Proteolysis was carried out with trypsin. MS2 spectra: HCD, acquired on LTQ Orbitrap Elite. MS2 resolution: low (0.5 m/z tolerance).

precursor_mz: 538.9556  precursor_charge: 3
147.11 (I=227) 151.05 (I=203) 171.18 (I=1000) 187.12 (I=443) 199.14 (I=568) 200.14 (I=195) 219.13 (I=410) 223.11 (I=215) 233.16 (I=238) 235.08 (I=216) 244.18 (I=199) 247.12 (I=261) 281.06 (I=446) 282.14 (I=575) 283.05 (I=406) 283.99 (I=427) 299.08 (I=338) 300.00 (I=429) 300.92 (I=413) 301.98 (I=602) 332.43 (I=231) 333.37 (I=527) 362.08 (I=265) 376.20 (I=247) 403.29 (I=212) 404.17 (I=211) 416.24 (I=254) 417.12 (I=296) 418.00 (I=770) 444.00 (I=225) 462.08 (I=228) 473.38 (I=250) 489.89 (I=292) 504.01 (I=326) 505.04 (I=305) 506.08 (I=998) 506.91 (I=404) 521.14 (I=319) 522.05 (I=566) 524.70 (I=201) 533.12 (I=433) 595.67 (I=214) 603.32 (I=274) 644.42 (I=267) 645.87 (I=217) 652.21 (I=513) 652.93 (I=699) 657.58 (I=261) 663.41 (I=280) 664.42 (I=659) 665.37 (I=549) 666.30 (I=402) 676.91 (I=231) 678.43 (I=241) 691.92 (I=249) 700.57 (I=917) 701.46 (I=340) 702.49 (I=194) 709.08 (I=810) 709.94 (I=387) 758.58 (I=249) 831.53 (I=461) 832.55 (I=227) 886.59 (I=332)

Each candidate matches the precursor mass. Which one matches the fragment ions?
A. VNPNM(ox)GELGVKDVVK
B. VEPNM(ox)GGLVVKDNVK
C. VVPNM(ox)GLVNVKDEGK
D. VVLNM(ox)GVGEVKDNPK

Which one? D, VVLNM(ox)GVGEVKDNPK. The number of matched b and y ions is 6 for A, 7 for B, 6 for C and 13 for D.

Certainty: near certain, 99%
Matched peaks:
171.18: a2+
506.08: y14+++
700.57: y6+
709.08: y13++
199.14: b2+
522.05: y10++
652.21: y12++
533.12: p-H2O+++
701.46: y6+ isotope
886.59: y8+
473.38: y4+
758.58: y14++
147.11: y1+
444.00: y8++
595.67: y11++
244.18: y2+